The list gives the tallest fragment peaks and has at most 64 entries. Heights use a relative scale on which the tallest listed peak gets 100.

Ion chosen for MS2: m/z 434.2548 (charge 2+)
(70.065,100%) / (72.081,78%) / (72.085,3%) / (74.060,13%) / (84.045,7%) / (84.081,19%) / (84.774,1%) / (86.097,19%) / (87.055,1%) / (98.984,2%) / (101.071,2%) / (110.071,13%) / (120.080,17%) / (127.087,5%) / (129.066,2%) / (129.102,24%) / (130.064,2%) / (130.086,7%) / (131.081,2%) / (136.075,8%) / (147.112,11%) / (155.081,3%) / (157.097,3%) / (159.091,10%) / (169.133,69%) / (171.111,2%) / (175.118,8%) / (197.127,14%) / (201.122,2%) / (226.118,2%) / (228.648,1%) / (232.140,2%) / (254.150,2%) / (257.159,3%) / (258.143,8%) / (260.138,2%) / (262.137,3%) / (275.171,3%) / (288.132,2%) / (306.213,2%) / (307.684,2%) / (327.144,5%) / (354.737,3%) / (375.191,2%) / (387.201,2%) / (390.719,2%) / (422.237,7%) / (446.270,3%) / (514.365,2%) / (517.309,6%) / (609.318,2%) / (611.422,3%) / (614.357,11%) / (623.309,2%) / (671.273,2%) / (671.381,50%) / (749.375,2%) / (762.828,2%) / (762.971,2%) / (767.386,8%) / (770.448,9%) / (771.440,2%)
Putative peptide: PVGPATLGR (99%)
Modified residues: none; Elemental formula: C38H66N12O11; Error: -2.7 ppm; Cleavages seen: 7 of 8; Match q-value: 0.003; Neutral mass: 866.495 Da; Cleavage: one end was not made by the enzyme; Residues whose order the peaks leave open: T6-L7
Peak assignments: 175.118 y(1), 232.140 y(2), 446.270 y(4), 517.309 y(5), 614.357 y(6), 307.684 y(6)^2+, 671.381 y(7), 770.448 y(8), 197.127 b(2), 254.150 b(3), 422.237 b(5), 169.133 a(2), 127.087 int GP-CO, 129.102 int VG-CO, 155.081 int GP, 157.097 int VG, 171.111 int LG, 226.118 int GPA, 70.065 imm(P), 72.081 imm(V), 74.060 imm(T), 86.097 imm(L/I)

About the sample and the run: Sample organism: Mytilus edulis. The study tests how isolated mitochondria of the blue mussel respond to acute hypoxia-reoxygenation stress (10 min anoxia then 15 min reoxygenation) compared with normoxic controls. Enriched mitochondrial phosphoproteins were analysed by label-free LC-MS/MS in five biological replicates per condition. The sample: material: digestive gland mitochondria; extract: phosphoprotein enrichment; treatment: normoxic control. Cleavage enzyme: trypsin. Spectra were acquired on Q Exactive.